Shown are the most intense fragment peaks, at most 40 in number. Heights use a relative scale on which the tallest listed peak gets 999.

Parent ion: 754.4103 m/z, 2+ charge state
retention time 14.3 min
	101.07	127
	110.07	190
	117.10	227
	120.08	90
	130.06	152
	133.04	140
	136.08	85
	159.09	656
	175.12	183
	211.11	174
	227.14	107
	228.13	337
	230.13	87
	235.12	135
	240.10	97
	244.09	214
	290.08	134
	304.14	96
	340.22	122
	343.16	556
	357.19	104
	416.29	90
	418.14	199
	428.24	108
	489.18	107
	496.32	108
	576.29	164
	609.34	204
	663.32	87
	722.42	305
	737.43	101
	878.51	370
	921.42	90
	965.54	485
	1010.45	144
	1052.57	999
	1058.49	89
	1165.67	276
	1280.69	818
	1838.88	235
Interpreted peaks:
- y_10, 1052.57
- y_12, 1280.69
- b_3, 343.16
- y_9, 965.54
- y_8, 878.51
- b_2, 228.13
- y_6, 722.42
- y_11, 1165.67
- int. QD, 244.09
- y_5, 609.34
- y_1, 175.12
- b_2-NH3, 211.11
- Imm-Q, 101.07
- Imm-F, 120.08
Candidates:
#1 VQDLSSGVLSFSLR, 99%
Modified residues: none
Mass error: +1.2 ppm
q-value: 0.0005
Neutral mass: 1506.806 Da
Order not fixed by the main ion series: V1-Q2, G7-V8, S10-L13

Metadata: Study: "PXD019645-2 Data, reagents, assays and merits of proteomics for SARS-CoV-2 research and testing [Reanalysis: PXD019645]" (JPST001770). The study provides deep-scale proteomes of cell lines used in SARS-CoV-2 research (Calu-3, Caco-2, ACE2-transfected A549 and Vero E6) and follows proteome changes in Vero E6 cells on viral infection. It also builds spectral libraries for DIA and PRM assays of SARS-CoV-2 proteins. Cell line proteomes, deep-scale with peptide fractionation; LC-MS/MS on an Orbitrap Fusion Lumos; reanalysed with MaxQuant. Digestion of the proteins employed trypsin. The instrument was Orbitrap Fusion Lumos.